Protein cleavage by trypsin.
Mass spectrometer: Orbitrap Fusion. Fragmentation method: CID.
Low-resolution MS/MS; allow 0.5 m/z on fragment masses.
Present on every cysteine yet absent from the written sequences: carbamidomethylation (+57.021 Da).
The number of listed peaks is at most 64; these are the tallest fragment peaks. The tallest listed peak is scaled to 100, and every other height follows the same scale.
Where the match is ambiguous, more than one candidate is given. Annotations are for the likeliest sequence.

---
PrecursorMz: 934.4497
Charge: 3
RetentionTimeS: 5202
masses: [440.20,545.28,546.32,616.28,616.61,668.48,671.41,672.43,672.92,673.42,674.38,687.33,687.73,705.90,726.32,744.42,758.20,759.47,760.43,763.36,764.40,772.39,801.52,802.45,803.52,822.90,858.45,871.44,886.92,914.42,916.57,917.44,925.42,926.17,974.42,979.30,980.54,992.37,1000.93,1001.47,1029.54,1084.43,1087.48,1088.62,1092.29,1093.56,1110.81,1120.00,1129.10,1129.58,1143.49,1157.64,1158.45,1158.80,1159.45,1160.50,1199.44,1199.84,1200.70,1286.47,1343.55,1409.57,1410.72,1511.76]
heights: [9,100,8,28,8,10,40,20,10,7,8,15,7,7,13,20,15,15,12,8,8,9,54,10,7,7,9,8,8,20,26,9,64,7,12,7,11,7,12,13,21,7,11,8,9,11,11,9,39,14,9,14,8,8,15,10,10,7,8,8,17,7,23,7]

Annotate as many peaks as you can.
545.28 is y4, 616.28 is y5 +A, 687.33 is y6 +A, 801.52 is y8 +GG, 914.42 is y9 +L, 1029.54 is y10 +D, 1157.64 is y12 +GA, 1286.47 is y13 +E, 1343.55 is y14 +G, 764.40 is y16(2+) +LA, 1199.84 is y26(2+), 772.39 is b7, 1001.47 is b10 +SAA, 822.90 is b17(2+), 886.92 is b19(2+) +GA, 1000.93 is b21(2+) +DL, 1093.56 is b24(2+) +GGA, 1129.10 is b25(2+) +A, 726.32 is y7-18, 1084.43 is b24-18(2+), 1120.00 is b25-18(2+), 744.42 is y7 or a7, 546.32 is y4+i, 802.45 is y8+i, 1158.45 is y12+i

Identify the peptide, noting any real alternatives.
FKQPEAASAASEGLAGEGADLGGAAPSWR
Certainty: 99%

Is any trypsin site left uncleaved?
The count is 1, after K2.

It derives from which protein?
La-related protein 7 (AB1Y20_004022, A0AB34J6Y4), residues 491 to 519.

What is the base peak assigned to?
The peak at m/z 545.28 is y4: the last 4 residues (PSWR), charge 1+.

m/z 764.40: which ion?
m/z 764.40: y16(2+), the last 16 residues (LAGEGADLGGAAPSWR), charge 2+.